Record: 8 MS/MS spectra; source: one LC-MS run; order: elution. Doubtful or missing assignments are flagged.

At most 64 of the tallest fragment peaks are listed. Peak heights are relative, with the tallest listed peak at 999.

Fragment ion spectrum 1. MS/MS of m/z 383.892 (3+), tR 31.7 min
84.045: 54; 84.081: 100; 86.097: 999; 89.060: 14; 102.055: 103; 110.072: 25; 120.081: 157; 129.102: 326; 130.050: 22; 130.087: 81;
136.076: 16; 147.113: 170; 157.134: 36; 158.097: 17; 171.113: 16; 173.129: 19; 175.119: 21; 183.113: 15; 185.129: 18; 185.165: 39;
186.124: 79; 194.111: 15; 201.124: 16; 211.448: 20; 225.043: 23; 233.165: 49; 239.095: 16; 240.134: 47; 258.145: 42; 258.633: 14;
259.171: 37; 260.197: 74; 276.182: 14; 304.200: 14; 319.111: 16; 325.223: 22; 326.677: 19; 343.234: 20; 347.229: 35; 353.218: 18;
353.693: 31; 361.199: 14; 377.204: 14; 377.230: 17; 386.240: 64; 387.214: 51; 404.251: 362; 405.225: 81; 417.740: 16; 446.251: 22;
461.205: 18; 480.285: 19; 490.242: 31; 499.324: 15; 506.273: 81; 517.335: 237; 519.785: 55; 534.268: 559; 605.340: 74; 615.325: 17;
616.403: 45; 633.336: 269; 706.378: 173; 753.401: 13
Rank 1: RFTEVIGSIK (near certain, 99%)
Protein match: NAD-dependent succinate-semialdehyde dehydrogenase (gabD4, Q0JZI5); Peptide ends: one end was not made by the enzyme; Stretches of unproven order: R1-T3
Fragment ions: y1 at 147.113, y2 at 260.197, y3 at 347.229, y4 at 404.251, y5 at 517.335, y5++ at 259.171, y6 at 616.403, b3 at 405.225, b4 at 534.268, b5 at 633.336, y1-H2O at 129.102, y1-NH3 at 130.087, y4-H2O at 386.240, y5-H2O at 499.324, b3-H2O at 387.214, b3-H2O++ at 194.111, b4-H2O++ at 258.633, b5-H2O at 615.325, a2 at 276.182, a3 at 377.230, a4 at 506.273, a5 at 605.340, internal IG at 171.113, internal SI-CO at 173.129, internal SI-H2O at 183.113, internal SI at 201.124, internal IGS-H2O at 240.134, internal IGS at 258.145, imm. E-H2O at 84.045, imm. K-NH3 at 84.081, imm. L/I at 86.097, imm. E at 102.055, imm. F at 120.081

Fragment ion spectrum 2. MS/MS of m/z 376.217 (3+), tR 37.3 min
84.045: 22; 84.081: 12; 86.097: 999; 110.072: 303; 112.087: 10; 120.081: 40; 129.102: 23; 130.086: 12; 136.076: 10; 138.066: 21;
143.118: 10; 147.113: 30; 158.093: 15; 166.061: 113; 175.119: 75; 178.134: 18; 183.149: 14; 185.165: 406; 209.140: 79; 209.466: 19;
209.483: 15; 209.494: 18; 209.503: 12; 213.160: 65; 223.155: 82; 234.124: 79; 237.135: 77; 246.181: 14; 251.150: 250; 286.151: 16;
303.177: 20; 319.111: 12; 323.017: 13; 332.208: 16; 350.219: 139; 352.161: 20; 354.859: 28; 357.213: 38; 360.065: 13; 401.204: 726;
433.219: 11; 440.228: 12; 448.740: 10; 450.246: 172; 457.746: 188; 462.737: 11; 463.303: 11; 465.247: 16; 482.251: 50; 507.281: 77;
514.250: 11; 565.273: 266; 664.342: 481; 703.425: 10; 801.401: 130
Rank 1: LVLHVDFQR (near certain, 99%)
Protein match: Large ribosomal subunit protein bL25 (rplY, Q0KEP9); Peptide ends: one end was not made by the enzyme; Stretches of unproven order: none
Fragment ions: y1 at 175.119, y2 at 303.177, y3 at 450.246, y4 at 565.273, y5 at 664.342, y6 at 801.401, y6++ at 401.204, y7++ at 457.746, y8++ at 507.281, b2 at 213.160, b4 at 463.303, y1-NH3 at 158.093, y2-NH3 at 286.151, y3-NH3 at 433.219, y7-H2O++ at 448.740, a2 at 185.165, internal HV-CO at 209.140, internal LH-CO at 223.155, internal HV at 237.135, internal LH at 251.150, internal VLH at 350.219, internal HVD at 352.161, internal LHVD at 465.247, imm. Q-NH3 at 84.045, imm. L/I at 86.097, imm. H at 110.072, imm. R-NH3 at 112.087, imm. F at 120.081

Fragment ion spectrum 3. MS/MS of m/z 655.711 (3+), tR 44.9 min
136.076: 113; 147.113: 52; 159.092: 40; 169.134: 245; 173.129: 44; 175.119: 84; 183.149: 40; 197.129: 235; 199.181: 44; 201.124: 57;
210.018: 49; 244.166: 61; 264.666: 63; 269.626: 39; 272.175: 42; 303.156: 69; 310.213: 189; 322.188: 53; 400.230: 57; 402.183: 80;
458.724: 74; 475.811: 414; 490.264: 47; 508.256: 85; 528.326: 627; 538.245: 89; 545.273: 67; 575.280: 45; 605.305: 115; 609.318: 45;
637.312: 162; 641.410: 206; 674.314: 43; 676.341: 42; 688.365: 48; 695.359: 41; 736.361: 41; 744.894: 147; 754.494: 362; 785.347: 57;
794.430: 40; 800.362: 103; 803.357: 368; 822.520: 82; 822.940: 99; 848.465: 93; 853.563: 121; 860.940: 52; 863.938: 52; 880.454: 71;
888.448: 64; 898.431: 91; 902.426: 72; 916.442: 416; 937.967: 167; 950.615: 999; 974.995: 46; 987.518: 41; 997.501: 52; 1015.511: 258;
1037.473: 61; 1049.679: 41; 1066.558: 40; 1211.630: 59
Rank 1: (+26)-AGKFDEEIVPVLIPQRK (toss-up, 55%)
Fragment ions: y1 at 147.113, y4 at 528.326, y4++ at 264.666, y5 at 641.410, y6 at 754.494, y7 at 853.563, y8 at 950.615, y8++ at 475.811, y9 at 1049.679, b5 at 545.273, b6 at 674.314, b7 at 803.357, b7++ at 402.183, b8 at 916.442, b8++ at 458.724, b9 at 1015.511, b9++ at 508.256, b11 at 1211.630, b7-H2O at 785.347, b8-H2O at 898.431, b9-H2O at 997.501, a8 at 888.448, a9 at 987.518, internal VP-CO at 169.134, internal VP at 197.129, internal IVP at 310.213

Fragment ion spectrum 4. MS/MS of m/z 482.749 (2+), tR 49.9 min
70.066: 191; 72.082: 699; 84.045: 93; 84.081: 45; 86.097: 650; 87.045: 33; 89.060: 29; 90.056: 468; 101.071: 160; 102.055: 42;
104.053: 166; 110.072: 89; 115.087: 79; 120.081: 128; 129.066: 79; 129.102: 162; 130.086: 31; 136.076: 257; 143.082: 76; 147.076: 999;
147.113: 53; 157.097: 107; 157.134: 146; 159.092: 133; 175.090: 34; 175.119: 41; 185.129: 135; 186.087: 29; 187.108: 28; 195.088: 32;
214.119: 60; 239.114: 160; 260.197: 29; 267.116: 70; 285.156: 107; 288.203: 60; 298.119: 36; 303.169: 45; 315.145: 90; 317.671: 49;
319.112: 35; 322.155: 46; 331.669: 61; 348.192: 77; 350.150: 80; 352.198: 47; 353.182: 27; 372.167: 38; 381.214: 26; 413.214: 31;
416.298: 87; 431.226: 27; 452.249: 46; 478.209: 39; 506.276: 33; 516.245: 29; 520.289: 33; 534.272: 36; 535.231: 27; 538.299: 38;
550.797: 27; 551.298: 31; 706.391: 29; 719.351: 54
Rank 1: LAYWQGVGA (near certain, 99%)
Protein match: Small ribosomal subunit protein bS16 (rpsP, Q0KD81); Peptide ends: one end was not made by the enzyme; Stretches of unproven order: L1-A2
Fragment ions: y1 at 90.056, y2 at 147.076, y4 at 303.169, y5 at 431.226, b2 at 185.129, b3 at 348.192, b4 at 534.272, b6 at 719.351, y2-H2O at 129.066, y4-H2O at 285.156, a2 at 157.134, a4 at 506.276, internal GV-CO at 129.102, internal GV at 157.097, internal QG at 186.087, internal GVG at 214.119, internal WQ at 315.145, internal YW-CO at 322.155, internal YW at 350.150, internal WQG at 372.167, internal YWQ at 478.209, internal YWQG at 535.231, imm. V at 72.082, imm. Q-NH3 at 84.045, imm. L/I at 86.097, imm. Q at 101.071, imm. Y at 136.076, imm. W at 159.092

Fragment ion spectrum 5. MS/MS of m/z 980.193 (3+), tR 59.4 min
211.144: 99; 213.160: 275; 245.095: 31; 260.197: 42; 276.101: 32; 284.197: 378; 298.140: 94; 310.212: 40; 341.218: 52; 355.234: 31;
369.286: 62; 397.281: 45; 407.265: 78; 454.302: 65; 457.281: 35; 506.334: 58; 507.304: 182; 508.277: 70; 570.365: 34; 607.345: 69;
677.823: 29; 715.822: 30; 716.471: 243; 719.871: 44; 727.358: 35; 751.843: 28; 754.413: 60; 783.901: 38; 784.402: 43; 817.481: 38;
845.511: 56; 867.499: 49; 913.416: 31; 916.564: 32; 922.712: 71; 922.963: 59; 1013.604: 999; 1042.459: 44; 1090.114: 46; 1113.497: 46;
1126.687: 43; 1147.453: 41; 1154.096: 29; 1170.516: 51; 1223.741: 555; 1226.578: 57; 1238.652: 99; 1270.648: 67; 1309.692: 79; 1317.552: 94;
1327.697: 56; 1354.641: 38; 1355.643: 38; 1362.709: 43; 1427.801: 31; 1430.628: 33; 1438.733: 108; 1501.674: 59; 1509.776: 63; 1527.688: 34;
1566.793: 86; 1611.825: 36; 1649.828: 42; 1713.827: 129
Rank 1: IVAIGLNYADHAAEAGM(ox)PLPAEPIVFLK picked at isotope +2 (near certain, 99%)
Protein match: 2-Keto-4-pentenoate hydratase/2-oxohepta-3-ene-1,7-dioic acid hydratase (H16_A0072, Q0KFJ7); Stretches of unproven order: I1-V2, L6-A12, P20-A21, L27-K28
Fragment ions: y2 at 260.197, y3 at 407.265, y4 at 506.334, y5++ at 310.212, y6 at 716.471, y7 at 845.511, y9 at 1013.604, y9++ at 507.304, y10 at 1126.687, y11 at 1223.741, y13 at 1427.801, y24++ at 1270.648, y26++ at 1362.709, b2 at 213.160, b3 at 284.197, b4 at 397.281, b5 at 454.302, b12 at 1238.652, b13 at 1309.692, b14 at 1438.733, b14++ at 719.871, b15 at 1509.776, b16 at 1566.793, b16++ at 783.901, b17 at 1713.827, b17-CH4SO at 1649.828, a4 at 369.286, internal PL at 211.144, internal M(ox)P at 245.095, internal AGM(ox) at 276.101, internal PAE at 298.140, internal VAIG at 341.218, internal AIGL at 355.234, internal PIVF at 457.281, internal PLPAE at 508.277, internal PIVFL at 570.365, internal PAEPIV at 607.345, b16++ isotope at 784.402

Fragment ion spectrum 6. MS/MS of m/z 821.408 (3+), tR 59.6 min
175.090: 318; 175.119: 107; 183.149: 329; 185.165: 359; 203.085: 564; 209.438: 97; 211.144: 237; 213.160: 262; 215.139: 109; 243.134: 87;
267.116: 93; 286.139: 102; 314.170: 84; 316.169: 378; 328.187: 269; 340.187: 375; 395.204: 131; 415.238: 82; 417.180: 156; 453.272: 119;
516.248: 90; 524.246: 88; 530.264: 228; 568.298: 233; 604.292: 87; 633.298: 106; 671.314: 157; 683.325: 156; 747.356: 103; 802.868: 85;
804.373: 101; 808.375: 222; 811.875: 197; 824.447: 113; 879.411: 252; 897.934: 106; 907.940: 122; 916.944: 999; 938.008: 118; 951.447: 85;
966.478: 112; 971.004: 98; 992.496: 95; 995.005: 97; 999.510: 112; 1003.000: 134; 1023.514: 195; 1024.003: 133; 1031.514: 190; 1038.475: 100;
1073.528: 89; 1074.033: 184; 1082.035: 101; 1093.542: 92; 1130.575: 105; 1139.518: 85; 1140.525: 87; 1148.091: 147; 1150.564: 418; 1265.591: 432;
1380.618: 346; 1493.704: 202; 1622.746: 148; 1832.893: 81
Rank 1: AMIVDVPIELDN(deam)GTIAHFEGYR picked at isotope +1 (very likely, 90%)
Protein match: Glutamate dehydrogenase (gdhA1, Q0KEF0); Stretches of unproven order: A1-M2, P7-I8, G20-Y21
Fragment ions: y1 at 175.119, y3 at 395.204, y4 at 524.246, y5 at 671.314, y6 at 808.375, y7 at 879.411, y8 at 992.496, y9 at 1093.542, y10 at 1150.564, y11 at 1265.591, y11++ at 633.298, y12 at 1380.618, y13 at 1493.704, y13++ at 747.356, y14 at 1622.746, y14++ at 811.875, y16 at 1832.893, y16++ at 916.944, y17++ at 966.478, y19++ at 1073.528, b2 at 203.085, b3 at 316.169, b4 at 415.238, b5 at 530.264, y14-H2O++ at 802.868, y16-H2O++ at 907.940, a2 at 175.090, internal PI-CO at 183.149, internal IV-CO at 185.165, internal PI at 211.144, internal IV at 213.160, internal TI at 215.139, internal IE at 243.134, internal VDV at 314.170, internal IVD at 328.187, internal PIE at 340.187, internal PIEL at 453.272, internal PIELD at 568.298, internal PIELDN(deam) at 683.325, y19++ isotope at 1074.033

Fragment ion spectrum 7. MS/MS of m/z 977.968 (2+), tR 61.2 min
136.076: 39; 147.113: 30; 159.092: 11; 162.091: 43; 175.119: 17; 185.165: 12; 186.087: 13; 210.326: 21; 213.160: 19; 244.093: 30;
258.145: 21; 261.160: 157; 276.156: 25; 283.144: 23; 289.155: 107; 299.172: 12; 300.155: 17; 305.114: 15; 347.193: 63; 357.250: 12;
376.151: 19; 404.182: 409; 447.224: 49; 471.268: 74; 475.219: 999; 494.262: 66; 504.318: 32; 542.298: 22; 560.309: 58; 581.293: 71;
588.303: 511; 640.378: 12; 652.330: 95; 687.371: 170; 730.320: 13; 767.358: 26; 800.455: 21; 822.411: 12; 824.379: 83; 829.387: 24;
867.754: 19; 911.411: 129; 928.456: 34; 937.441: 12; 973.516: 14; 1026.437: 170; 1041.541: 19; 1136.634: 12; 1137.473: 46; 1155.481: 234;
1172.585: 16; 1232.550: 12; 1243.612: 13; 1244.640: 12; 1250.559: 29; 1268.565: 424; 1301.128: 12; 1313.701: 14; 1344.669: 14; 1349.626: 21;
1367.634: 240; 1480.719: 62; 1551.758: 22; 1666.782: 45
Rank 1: (+26)-VYDALVLEDSGDASFAEK (very likely, 90%)
Protein match: ATP synthase subunit beta (atpD, Q0K5M7); Stretches of unproven order: V1-Y2
Fragment ions: y1 at 147.113, y2 at 276.156, y3 at 347.193, y4 at 494.262, y5 at 581.293, y6 at 652.330, y7 at 767.358, y8 at 824.379, y9 at 911.411, y10 at 1026.437, y11 at 1155.481, y12 at 1268.565, y13 at 1367.634, y14 at 1480.719, y15 at 1551.758, y16 at 1666.782, b2 at 289.155, b3 at 404.182, b4 at 475.219, b5 at 588.303, b6 at 687.371, b7 at 800.455, y2-H2O at 258.145, y11-H2O at 1137.473, y12-H2O at 1250.559, y13-H2O at 1349.626, a2 at 261.160, a4 at 447.224, a5 at 560.309, internal LV-CO at 185.165, internal LV at 213.160, internal GDA at 244.093, internal DAL at 300.155, imm. Y at 136.076

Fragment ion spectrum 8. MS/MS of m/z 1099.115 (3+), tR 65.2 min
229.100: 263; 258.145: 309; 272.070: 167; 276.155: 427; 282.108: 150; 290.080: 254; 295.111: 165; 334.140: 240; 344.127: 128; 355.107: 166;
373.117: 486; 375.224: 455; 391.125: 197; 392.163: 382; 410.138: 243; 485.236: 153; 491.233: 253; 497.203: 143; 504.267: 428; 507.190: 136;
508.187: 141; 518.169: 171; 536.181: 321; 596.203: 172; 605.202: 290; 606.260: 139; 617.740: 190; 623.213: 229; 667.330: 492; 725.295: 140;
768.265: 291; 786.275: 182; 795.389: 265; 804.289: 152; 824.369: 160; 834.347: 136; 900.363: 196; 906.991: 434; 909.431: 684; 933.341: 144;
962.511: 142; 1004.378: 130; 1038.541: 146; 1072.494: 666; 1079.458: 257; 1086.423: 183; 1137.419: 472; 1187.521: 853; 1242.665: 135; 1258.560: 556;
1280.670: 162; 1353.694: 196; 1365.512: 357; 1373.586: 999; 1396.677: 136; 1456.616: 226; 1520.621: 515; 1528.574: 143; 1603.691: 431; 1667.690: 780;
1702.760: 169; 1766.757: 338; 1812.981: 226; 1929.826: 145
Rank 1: EC(cam)TYSYFADPMYVFM(ox)DADYNQYEVEK picked at isotope +1 (near certain, 99%)
Protein match: Elongation factor P (efp, Q0K8N9); Stretches of unproven order: E1-C2, Y4-Y6, F7-D9, P10-M11, E25-K26
Fragment ions: y2 at 276.155, y3 at 375.224, y4 at 504.267, y5 at 667.330, y6 at 795.389, y7 at 909.431, y8 at 1072.494, y9 at 1187.521, y10 at 1258.560, y11 at 1373.586, y12 at 1520.621, y13 at 1667.690, y13++ at 834.347, y14 at 1766.757, y15 at 1929.826, y17++ at 1079.458, b2 at 290.080, b3 at 391.125, b6 at 804.289, b9 at 1137.419, b11 at 1365.512, b12 at 1528.574, y2-H2O at 258.145, y12-CH4SO at 1456.616, y13-CH4SO at 1603.691, y14-CH4SO at 1702.760, b2-H2O at 272.070, b3-H2O at 373.117, b4-H2O at 536.181, b5-H2O at 623.213, b6-H2O at 786.275, b7-H2O at 933.341, b8-H2O at 1004.378, internal PM at 229.100, internal MY at 295.111, internal FAD at 334.140, internal DPM at 344.127, internal PMY at 392.163, internal FM(ox)D at 410.138, internal PMYV at 491.233, internal YFAD at 497.203, internal DPMY at 507.190

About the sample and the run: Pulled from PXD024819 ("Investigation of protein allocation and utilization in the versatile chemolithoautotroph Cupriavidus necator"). Sample from Cupriavidus necator H16. The study asks how the chemolithoautotroph Cupriavidus necator H16 allocates its proteome across growth conditions. Cells were grown in chemostats limited by fructose, formate, succinate or ammonium, with the dilution (growth) rate raised stepwise from 0.05 to 0.25 per hour. Steady-state proteomes were quantified label-free and used to constrain a resource balance analysis model. Bead-beating lysis in urea/TEAB, DTT reduction, chloroacetamide alkylation, Lys-C and trypsin digestion, SPE cleanup; nanoLC C18 (50 cm) 90 min gradient on Q Exactive HF, data-dependent top-8 acquisition, label-free. Sample details: strain: H16 (DSM 428); genome: GCA_000009285.2; material: whole cells; setting: chemostat steady state; medium: minimal medium, ammonium limitation (fructose carbon source); dilution rate: 0.25 per hour. Cleavage enzyme: trypsin. Spectra were acquired by HCD fragmentation; the instrument was Q Exactive HF.